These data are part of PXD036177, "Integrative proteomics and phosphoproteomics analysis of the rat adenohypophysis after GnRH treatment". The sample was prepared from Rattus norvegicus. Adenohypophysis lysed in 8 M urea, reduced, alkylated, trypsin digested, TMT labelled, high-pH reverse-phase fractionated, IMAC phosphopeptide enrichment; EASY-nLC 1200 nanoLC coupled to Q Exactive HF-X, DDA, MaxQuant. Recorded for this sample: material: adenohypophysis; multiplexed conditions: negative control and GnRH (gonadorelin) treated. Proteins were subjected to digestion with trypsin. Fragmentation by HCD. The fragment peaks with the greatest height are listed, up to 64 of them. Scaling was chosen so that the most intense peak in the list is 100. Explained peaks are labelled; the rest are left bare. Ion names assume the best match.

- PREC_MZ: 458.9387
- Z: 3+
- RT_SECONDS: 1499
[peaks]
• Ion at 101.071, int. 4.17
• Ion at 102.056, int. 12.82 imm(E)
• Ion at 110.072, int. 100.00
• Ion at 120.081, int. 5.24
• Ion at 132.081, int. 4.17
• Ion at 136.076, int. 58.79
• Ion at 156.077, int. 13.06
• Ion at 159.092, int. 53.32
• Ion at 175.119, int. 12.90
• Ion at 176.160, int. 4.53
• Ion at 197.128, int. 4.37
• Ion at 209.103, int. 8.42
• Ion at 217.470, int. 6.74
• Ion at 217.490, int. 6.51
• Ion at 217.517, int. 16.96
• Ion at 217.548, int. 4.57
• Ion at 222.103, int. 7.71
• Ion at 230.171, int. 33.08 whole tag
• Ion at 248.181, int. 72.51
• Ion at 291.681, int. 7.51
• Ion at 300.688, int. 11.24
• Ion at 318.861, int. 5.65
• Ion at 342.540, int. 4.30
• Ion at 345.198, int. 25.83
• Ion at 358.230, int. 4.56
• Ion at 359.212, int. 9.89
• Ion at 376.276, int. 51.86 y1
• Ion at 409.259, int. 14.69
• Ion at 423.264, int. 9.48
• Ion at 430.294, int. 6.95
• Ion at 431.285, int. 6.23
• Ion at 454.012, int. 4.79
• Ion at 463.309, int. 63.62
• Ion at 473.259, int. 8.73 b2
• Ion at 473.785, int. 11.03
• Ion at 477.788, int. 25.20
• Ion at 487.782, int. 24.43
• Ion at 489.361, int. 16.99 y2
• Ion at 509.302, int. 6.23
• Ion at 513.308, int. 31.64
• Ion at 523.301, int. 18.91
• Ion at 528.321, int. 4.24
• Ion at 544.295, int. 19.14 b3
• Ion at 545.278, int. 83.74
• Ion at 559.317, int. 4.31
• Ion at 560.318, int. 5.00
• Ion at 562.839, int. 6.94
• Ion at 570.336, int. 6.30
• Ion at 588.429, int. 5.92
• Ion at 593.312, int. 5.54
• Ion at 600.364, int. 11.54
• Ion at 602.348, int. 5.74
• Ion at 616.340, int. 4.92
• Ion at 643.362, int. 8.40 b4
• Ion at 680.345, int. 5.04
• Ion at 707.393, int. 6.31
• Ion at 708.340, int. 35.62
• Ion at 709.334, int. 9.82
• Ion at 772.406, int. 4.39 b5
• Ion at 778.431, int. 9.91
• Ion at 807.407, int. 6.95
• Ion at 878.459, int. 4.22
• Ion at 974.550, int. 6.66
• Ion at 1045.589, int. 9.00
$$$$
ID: (tmt)-NEAVENIK(tmt)
Conf.: highly likely
Molecular formula: C54[13C]8H105N13[15N]2O19 | Error: +1.6 ppm | Share of listed intensity explained: 15% | Source protein: Inactive phospholipase C-like protein 1 (Plcl1, Q62688) | Residues: 1047-1054 | Organism: Rattus norvegicus | Observed mass: 1373.794 Da | Order taken from the database: N1-E2